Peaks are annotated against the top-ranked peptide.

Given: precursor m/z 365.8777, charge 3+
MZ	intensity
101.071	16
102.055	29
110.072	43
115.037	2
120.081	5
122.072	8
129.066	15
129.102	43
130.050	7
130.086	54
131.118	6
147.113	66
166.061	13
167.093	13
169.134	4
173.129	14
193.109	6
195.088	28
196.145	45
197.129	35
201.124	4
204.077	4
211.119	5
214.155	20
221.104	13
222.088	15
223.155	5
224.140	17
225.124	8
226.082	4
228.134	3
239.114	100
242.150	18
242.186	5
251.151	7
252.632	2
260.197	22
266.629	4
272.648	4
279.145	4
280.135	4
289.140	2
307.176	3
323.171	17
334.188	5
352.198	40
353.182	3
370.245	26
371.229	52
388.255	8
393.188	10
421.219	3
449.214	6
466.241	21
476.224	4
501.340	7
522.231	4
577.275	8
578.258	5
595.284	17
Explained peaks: 147.11 y1 +K, 260.20 y2 +I, 388.26 y3 +Q, 501.34 y4 +L, 239.11 b2 +TH, 352.20 b3 +L, 466.24 b4 +N, 595.28 b5 +E, 129.10 y1-H2O, 130.09 y1-NH3, 242.19 y2-H2O, 370.25 y3-H2O, 371.23 y3-NH3, 221.10 b2-H2O, 334.19 b3-H2O, 449.21 b4-NH3, 577.28 b5-H2O, 578.26 b5-NH3, 289.14 b5-H2O++, 211.12 a2, 214.16 int LQ-CO, 223.16 int HL-CO, 228.13 int LN, 242.15 int LQ, 251.15 int HL, 101.07 Imm-Q, 102.06 Imm-E, 110.07 Imm-H
Assignment: THLNELQIK, 99%
Modifications: none
Formula: C48H82N14O15
Calculated monoisotopic mass: 1094.6084 Da
Precursor error: +2.6 ppm
Intensity explained: 67%
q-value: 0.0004
Neutral mass: 1094.611 Da

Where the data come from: Organism: Rattus norvegicus. Sample details: method: nanoLC-MS/MS, data-dependent acquisition, label-free. Cleavage enzyme: trypsin.